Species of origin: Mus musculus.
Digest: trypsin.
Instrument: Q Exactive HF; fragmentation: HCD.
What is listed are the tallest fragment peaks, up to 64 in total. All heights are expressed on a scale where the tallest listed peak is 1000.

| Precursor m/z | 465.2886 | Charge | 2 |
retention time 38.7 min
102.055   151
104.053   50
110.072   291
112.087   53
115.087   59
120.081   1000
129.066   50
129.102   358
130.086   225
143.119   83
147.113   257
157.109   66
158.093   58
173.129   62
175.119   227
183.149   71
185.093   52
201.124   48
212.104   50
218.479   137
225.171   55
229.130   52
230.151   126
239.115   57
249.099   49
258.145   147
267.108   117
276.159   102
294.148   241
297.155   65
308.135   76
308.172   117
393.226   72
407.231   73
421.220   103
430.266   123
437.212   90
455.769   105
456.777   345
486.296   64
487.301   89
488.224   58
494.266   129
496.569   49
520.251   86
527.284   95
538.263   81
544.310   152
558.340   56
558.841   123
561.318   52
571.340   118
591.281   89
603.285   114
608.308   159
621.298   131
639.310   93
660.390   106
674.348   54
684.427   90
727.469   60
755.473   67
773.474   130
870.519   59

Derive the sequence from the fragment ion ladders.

With m/z 465.2886 and charge 2+, the precursor has a neutral mass of 928.563 Da.

y ions, from the C-terminus, starting at water plus a proton (19.018):
y1 175.119: +156.101 = R
y ion 561.318: +386.199 = an open gap
y ion 660.390: +99.072 = V
y ion 773.474: +113.084 = L/I
Subtracting the last y ion from MH+: 156.10 = R

b series read N-terminus first; origin at a proton (1.007):
b ion 571.340: +570.333 = an open gap
b ion 684.427: +113.087 = L/I
b ion 755.473: +71.046 = A
Mass difference, last b ion to MH+ minus H2O: 156.09 = R

b 571.340 plus y 561.318 differs from the neutral mass plus two protons by 202.08 = a mass that would fit A + M, or C + V, or T + T

These singly charged ions give only part of the sequence: RLV[gap 202.08]LAR. Mass does not tell L from I, so L stands for either.

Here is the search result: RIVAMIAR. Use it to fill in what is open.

Gap 202.08 -> AM (202.078)
Calculated mass 928.564 Da; observed 928.563 Da.

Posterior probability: 99%
Interpreted peaks:
104.053  imm. M
112.087  imm. R-17
157.109  y(1)-18
158.093  y(1)-17
175.119  y(1)
229.130  y(2)-17
456.777  precursor-17^2
561.318  y(5)
571.340  b(5)
660.390  y(6)
684.427  b(6)
727.469  a(7)
755.473  b(7)
773.474  y(7)